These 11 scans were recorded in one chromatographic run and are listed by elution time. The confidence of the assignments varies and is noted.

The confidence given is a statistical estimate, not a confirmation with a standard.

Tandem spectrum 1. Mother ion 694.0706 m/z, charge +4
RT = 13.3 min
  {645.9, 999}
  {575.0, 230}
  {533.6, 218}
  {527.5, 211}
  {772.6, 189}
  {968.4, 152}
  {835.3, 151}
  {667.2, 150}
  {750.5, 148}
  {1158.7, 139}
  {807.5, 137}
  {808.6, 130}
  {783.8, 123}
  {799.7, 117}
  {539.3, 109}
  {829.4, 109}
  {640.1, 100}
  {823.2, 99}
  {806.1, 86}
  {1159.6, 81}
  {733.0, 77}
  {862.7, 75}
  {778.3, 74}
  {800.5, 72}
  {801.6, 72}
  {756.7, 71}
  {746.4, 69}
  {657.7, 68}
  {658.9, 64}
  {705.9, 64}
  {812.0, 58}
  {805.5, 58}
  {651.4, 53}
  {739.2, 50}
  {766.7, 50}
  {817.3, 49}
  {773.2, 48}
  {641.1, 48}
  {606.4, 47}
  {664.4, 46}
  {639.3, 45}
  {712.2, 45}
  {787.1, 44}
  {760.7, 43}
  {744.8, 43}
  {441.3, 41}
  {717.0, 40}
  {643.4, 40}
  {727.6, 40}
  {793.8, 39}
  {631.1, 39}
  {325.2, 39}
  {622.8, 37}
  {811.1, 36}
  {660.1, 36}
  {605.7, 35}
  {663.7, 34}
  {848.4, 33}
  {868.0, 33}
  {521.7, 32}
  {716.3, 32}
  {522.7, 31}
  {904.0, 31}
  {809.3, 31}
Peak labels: b4-NH3 325.2; b5 441.3; y4 527.5; y10++ 575.0; y5 664.4; b22+++ 783.8; y22+++ 835.3
Peptide call: GNVAVTVSGHTC(+47.98)QHWSAQTPHTHNR
Confidence in the match: 0.70
Other possibilities: none in contention

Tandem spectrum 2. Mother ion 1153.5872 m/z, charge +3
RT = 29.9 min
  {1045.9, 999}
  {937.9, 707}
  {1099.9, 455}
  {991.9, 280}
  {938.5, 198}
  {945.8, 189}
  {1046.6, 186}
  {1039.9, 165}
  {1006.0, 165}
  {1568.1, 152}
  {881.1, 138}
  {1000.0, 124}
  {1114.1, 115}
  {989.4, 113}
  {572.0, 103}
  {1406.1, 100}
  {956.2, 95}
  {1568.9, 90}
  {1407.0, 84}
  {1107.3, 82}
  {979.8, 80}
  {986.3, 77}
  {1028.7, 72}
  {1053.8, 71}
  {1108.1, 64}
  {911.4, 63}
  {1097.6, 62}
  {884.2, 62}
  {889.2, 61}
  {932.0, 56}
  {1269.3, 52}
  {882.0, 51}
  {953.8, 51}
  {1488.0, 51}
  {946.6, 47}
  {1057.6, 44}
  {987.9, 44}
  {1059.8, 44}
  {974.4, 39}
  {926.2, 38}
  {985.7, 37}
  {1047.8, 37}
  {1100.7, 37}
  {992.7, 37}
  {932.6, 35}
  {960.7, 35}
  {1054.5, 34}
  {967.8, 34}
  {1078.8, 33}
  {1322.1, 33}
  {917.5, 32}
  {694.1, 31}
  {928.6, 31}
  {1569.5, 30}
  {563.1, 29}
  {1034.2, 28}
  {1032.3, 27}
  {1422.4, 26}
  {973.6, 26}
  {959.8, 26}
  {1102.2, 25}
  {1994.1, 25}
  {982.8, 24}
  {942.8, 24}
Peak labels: b9 945.8; b18++ 959.8; y9 979.8; y18-H2O++ 991.9; y19++ 1078.8
Peptide call: ARSEDTGLDSVATRTPMEHVTPKPETHLASPK
Confidence in the match: 0.30
Other possibilities: SASVGPPMEESVAHAVAAVGSRLYISGGFGGVALGR at M+2 (0.10)
The evidence is split between these peptides.

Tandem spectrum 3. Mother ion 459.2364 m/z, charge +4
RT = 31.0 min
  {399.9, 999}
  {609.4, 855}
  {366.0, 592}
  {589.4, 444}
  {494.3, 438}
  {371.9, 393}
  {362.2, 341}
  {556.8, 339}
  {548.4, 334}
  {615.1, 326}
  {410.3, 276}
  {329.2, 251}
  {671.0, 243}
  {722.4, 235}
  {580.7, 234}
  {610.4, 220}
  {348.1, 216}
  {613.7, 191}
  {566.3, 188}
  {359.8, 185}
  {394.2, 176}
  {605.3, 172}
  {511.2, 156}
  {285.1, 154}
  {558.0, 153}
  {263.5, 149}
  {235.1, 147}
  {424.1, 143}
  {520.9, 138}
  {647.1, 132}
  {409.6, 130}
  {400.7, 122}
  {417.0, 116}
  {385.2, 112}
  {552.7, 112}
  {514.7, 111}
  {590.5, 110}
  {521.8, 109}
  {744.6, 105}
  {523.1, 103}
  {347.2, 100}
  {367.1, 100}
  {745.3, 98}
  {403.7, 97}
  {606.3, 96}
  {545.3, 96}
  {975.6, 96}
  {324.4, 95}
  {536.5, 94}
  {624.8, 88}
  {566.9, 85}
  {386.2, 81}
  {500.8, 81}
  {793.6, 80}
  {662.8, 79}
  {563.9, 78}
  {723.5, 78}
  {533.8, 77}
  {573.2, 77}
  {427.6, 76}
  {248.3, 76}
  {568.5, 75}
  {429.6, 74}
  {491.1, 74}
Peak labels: b2 285.1; b5++ or y3-H2O 329.2; y3 347.2; b9+++ 371.9; y4 494.3; y9++ 511.2; b9++ 556.8; y10++ 589.4; y5 609.4; y5 isotope 610.4; b10++ 613.7; y11++ 647.1; b11++ 671.0; y6 722.4; y6 isotope 723.5; b12++ 744.6
Peptide call: HFEKN(+0.98)RNNALDFVTK
Confidence in the match: 0.40
Other possibilities: HFEKNRN(+0.98)NALDFVTK (0.25); HFEKNRNN(+0.98)ALDFVTK (0.25)
Too few site-determining ions to place the modification firmly.

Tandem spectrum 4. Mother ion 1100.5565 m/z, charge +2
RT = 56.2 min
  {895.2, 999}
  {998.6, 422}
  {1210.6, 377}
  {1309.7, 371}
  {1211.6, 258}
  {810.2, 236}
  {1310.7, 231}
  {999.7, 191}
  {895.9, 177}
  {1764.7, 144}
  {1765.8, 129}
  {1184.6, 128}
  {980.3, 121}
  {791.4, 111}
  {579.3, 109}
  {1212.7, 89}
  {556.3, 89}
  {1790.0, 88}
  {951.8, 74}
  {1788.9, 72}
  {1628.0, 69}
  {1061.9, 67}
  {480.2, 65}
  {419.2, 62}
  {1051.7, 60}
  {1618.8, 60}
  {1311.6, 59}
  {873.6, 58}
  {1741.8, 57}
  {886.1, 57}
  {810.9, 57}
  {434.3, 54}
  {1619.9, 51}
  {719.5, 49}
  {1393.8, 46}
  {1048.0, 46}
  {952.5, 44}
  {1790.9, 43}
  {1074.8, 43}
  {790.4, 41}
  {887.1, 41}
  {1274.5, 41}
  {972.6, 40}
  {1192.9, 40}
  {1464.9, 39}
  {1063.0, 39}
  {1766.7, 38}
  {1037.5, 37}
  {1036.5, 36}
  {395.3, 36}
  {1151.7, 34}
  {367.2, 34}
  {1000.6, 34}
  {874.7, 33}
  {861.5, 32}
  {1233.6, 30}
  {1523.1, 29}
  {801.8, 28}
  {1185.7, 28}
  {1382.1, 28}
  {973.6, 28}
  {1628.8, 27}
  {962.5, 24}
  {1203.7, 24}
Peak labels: b4-NH3 395.3; y3 419.2; y4 556.3; y6 790.4; y14++ 810.2; y7 861.5; b9-H2O 873.6; b9-H2O isotope 874.7; y16++ 895.2; b10-H2O 972.6; y18++ 980.3; y8 998.6; y8 isotope 999.7; y19++ 1036.5; b12-H2O 1184.6; y10 1210.6; y10 isotope 1211.6; y11 1309.7; y11 isotope 1310.7; y14 1618.8; y14 isotope 1619.9; y16 1788.9; y16 isotope 1790.0
Peptide call: QLGLP(+15.99)GPPDVPDHAAYHPFR
Confidence in the match: 0.75
Other possibilities: none in contention

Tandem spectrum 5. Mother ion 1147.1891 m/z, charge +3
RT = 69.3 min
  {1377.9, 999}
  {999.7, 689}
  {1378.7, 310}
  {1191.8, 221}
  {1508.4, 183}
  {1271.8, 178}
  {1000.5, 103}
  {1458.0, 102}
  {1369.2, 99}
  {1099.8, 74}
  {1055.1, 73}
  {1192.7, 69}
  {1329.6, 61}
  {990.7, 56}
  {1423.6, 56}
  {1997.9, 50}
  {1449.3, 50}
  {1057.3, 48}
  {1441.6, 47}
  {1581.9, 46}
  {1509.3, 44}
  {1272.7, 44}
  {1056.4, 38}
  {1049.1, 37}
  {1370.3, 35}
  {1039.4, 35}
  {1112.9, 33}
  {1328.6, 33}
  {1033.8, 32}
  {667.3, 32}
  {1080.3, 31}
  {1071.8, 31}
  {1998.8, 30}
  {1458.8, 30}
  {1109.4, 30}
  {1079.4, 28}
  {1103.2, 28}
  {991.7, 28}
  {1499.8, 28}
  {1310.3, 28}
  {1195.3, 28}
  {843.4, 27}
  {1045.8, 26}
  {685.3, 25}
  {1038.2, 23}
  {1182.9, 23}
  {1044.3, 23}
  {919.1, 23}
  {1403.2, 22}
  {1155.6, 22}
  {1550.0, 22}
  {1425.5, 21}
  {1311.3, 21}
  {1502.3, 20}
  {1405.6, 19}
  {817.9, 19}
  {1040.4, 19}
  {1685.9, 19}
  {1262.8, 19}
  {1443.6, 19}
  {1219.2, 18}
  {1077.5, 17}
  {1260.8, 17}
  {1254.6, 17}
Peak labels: b5 685.3; y16++ 843.4; y19++ 999.7; b8-H2O 1039.4; b8-H2O isotope 1040.4; b8 1057.3; y23++ 1191.8; y24++ 1271.8; b11 1328.6; y25++ 1329.6; y26-H2O++ 1369.2; y26++ 1377.9; b12-H2O 1423.6; b12 1441.6; y27++ 1458.0; y28++ 1508.4; y16 1685.9
Peptide call: IYM(+15.99)TC(+57.02)PDC(+57.02)PSSIPTDSSN(+0.98)HQVLEAATESLAK
Confidence in the match: 0.35
Other possibilities: IYM(+15.99)TC(+57.02)PDC(+57.02)PSSIPTDSSNHQ(+0.98)VLEAATESLAK (0.25); IYM(+15.99)TC(+57.02)PDC(+57.02)PSSIPTDSSNHQVLEAATESLAK at M+1 (0.20)

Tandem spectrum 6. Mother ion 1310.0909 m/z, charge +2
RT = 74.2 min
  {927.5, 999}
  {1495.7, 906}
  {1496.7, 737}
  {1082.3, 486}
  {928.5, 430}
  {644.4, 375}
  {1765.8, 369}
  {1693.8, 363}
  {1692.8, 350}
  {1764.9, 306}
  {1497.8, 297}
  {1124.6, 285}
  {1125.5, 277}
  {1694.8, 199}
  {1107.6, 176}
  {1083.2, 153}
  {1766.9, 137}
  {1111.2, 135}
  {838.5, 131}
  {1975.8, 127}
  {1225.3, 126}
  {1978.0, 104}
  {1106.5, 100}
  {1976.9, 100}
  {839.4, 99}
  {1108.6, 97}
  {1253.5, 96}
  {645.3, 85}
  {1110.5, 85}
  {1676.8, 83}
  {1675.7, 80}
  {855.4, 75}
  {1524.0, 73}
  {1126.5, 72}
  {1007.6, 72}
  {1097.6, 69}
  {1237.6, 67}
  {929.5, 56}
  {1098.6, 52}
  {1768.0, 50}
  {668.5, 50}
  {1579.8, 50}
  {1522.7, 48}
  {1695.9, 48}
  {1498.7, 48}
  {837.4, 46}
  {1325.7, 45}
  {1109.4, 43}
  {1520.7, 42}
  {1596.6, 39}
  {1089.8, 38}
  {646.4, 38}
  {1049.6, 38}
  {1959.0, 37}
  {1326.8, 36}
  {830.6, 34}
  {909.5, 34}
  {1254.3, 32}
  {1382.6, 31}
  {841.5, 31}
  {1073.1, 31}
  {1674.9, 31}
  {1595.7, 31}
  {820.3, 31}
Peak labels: no ion series assigned
Peptide call: none found

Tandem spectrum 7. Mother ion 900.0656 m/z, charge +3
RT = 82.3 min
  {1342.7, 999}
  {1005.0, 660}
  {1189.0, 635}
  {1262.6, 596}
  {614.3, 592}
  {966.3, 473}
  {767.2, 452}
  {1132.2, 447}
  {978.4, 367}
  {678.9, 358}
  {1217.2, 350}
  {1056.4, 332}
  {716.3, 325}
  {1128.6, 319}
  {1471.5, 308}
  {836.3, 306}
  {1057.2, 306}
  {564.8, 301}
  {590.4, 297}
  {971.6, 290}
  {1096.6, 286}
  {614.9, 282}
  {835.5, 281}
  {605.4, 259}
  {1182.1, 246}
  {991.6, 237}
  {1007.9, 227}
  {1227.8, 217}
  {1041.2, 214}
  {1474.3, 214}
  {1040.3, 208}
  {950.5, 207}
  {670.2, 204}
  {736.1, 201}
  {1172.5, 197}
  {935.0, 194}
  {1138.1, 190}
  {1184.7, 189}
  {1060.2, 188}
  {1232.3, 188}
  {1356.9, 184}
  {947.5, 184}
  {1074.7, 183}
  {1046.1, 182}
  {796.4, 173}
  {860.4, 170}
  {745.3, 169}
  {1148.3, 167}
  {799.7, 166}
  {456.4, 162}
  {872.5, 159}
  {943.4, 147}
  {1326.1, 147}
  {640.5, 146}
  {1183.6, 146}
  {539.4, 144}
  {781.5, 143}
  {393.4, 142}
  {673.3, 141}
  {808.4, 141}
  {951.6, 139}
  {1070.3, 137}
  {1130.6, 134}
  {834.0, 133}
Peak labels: y3 393.4; b9++ 564.8; b10++ 614.3; y5 673.3; b11++ 678.9; b6 767.2; b8-H2O 947.5; y16++ 966.3; y17++ 1040.3; b9 1128.6; b20++ 1189.0; y20++ 1217.2; b21++ 1262.6; y11 1342.7; y12 1471.5
Peptide call: HQPQEFPTYVEPTNDEIC(+47.98)EAFR
Confidence in the match: 0.40
Other possibilities: none in contention

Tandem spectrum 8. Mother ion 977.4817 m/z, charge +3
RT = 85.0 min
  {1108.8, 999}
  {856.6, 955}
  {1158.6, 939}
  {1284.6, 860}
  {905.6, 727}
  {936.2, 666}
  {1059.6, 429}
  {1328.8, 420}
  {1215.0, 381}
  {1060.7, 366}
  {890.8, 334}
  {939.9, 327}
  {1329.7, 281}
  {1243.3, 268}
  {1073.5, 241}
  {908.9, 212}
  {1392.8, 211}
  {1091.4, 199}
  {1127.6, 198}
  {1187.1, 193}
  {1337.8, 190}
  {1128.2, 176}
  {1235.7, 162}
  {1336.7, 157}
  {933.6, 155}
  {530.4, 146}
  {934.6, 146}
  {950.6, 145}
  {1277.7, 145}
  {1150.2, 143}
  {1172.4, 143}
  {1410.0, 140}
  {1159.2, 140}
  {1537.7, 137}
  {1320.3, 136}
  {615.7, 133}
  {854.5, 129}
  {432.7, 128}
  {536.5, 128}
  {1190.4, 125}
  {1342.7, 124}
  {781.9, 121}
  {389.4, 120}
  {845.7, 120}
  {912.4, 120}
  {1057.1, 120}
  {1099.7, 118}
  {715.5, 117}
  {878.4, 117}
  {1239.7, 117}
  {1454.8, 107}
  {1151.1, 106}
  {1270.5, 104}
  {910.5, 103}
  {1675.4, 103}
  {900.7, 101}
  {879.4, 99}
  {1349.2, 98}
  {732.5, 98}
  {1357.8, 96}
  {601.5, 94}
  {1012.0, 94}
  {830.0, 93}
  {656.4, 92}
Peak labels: y9++ 530.4; y13++ 781.9; y15++ or b23+++ 890.8; b16++ 936.2; y24+++ 939.9; y9 1059.6; y9 isotope 1060.7; y18++ 1073.5; y19++ 1108.8; y20++ 1158.6; y21++ 1215.0; y11 1277.7; y23-H2O++ 1320.3; y23++ 1328.8; b24++ 1392.8
Peptide call: IC(+57.02)DLLVANN(+0.98)HFAHFFAPQNLTNMNK
Confidence in the match: 0.25
Other possibilities: IC(+57.02)DLLVAN(+0.98)NHFAHFFAPQNLTNMNK (0.15); IC(+57.02)DLLVANNHFAHFFAPQNLTN(+0.98)MNK (0.10); IC(+57.02)DLLVANNHFAHFFAPQN(+0.98)LTNMNK (0.05)
Too few site-determining ions to place the modification firmly.

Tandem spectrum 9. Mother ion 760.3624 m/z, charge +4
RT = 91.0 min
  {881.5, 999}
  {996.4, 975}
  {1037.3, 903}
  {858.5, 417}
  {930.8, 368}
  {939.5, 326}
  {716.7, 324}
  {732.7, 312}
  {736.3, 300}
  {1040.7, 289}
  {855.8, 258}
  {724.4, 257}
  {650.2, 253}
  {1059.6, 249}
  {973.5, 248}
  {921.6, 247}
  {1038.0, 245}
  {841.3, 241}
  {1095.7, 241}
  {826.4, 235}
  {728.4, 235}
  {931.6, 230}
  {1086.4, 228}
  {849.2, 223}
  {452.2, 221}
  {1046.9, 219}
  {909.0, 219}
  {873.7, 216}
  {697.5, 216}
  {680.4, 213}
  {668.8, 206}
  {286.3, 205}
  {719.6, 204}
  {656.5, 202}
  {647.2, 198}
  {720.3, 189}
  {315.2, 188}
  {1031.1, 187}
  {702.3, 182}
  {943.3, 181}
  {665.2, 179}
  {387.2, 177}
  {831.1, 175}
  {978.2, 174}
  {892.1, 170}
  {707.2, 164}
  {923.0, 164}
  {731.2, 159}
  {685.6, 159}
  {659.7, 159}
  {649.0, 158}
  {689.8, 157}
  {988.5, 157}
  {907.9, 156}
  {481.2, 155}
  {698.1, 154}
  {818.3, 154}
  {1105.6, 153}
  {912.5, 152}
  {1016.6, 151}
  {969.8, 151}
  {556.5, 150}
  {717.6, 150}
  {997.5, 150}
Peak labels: no ion series assigned
Peptide call: unknown

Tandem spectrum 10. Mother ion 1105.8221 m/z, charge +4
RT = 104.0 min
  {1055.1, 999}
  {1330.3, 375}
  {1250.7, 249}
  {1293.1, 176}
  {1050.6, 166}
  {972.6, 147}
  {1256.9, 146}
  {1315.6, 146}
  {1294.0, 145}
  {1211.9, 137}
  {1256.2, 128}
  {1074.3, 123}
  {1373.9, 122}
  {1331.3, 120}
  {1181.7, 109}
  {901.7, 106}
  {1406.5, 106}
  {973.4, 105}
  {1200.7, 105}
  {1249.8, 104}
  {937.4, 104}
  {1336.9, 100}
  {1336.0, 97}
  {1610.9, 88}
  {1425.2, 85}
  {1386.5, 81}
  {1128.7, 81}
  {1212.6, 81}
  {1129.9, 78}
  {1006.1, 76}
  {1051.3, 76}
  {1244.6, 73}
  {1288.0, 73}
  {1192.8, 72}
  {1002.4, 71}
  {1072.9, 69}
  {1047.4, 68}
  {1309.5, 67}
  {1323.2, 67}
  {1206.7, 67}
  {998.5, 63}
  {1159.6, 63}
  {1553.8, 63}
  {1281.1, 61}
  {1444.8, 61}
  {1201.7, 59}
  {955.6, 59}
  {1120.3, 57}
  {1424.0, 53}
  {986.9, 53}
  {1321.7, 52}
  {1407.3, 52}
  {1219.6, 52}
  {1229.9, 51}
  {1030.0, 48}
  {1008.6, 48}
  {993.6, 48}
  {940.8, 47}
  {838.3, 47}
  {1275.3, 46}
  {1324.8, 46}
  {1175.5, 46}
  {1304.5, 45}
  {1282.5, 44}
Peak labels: y7 901.7; y8 972.6; y8 isotope 973.4; b19-H2O++ or b29+++ 1074.3; b10-NH3 1159.6; y10 1200.7; y10 isotope 1201.7; y32+++ or b33+++ 1211.9; y23++ 1256.2; y34+++ 1293.1; y11 1315.6; y35+++ 1336.0; y25++ 1386.5; b38+++ 1425.2; y12 1444.8
Peptide call: GFPIKEDFLEQSEQLFGAKPVSLTGKQEDDLANINQWVK at M+1
Confidence in the match: 0.85
Other possibilities: none in contention

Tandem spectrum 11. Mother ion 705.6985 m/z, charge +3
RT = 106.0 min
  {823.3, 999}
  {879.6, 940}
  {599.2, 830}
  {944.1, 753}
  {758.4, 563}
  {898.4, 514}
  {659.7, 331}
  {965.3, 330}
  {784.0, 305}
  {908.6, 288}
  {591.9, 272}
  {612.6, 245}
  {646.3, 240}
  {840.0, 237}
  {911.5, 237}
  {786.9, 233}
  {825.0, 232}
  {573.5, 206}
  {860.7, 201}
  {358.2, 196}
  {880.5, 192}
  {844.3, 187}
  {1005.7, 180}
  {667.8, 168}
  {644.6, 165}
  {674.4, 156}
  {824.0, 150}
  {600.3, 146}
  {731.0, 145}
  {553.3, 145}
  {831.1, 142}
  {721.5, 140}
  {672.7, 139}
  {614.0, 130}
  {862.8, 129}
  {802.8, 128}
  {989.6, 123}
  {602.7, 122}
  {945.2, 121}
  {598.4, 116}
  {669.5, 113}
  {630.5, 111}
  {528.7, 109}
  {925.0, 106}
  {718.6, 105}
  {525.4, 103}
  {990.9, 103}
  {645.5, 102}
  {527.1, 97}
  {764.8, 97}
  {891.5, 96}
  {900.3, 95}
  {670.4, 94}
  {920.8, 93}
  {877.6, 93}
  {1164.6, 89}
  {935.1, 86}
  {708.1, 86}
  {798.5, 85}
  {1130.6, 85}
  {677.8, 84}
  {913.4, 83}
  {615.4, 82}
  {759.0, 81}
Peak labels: b3 358.2; b10++ 598.4; y10++ 602.7; y11++ 659.7; y6 708.1; y13++ 758.4; b7 798.5; y7 or y14++ 823.3; y15++ 879.6; b8 911.5; y16++ 944.1
Peptide call: DLEIEVVLFHPN(+0.98)YNINGK
Confidence in the match: 0.45
Other possibilities: DLEIEVVLFHPNYNIN(+0.98)GK (0.30); DLEIEVVLFHPNYN(+0.98)INGK (0.10)
Too few site-determining ions to place the modification firmly.

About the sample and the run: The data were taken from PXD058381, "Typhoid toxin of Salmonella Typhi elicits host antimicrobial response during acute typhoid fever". The sample analysed here came from Homo sapiens. Plasma proteomics of human participants challenged with wild-type toxigenic or toxin-negative Salmonella Typhi, compared with uninfected baseline samples. The study asks which host proteins are released in response to typhoid toxin during bacteraemia. Plasma immunodepleted of 14 abundant proteins (MARS-14), acetone precipitated, S-Trap trypsin digestion; nanoLC (125 min gradient, C18) on Orbitrap Elite, label-free quantification with MaxQuant. Sample details: material: blood plasma, immunodepleted of 14 abundant proteins. The protein sample was treated with trypsin for digestion. Fragment spectra were generated by CID and measured on LTQ Orbitrap Elite. Fragment m/z values are accurate only to about 0.5.